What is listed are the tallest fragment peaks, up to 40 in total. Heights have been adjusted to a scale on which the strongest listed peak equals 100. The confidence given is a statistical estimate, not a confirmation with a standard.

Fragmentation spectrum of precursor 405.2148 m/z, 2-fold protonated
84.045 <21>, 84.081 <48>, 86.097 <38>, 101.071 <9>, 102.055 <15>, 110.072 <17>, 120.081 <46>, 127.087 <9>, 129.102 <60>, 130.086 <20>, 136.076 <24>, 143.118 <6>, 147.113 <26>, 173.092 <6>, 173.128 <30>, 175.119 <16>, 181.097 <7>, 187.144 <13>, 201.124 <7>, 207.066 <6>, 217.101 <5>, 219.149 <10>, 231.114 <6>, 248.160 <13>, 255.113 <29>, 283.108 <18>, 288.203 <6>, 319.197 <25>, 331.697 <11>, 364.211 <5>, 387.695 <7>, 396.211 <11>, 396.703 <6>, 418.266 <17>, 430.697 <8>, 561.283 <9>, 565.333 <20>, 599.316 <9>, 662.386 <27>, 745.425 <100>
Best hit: M[Oxidation]PFVATK, very strong, 99%
PTMs: oxidation on M1; Monoisotopic mass: 808.4153 Da; Matched intensity: 47%; Backbone bonds with an ion: 6 of 6; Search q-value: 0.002; Measured neutral mass: 808.415 Da; Order not fixed by the main ion series: none
Assignments: y1-18 129.10; Imm-K-17 84.08; Imm-F 120.08; y6 662.39; y1 147.11; y3 319.20; y1-17 130.09; y5 565.33; y4 418.27; y2 248.16; y6(2+) 331.70; precursor-18(2+) 396.21; b6-64 599.32; b2-64 181.10; y4-17(2+) 201.12; precursor-17(2+) 396.70; a2 217.10

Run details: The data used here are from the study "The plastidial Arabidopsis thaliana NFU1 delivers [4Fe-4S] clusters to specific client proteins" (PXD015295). Sample organism: Arabidopsis thaliana. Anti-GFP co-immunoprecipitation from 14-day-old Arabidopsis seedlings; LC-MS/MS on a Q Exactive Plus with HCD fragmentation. Sample details: material: seedlings; time: 14 days; extract: anti-GFP co-immunoprecipitate. The protease used was trypsin. Fragments with a clear isotope pattern were recalculated as singly charged ions.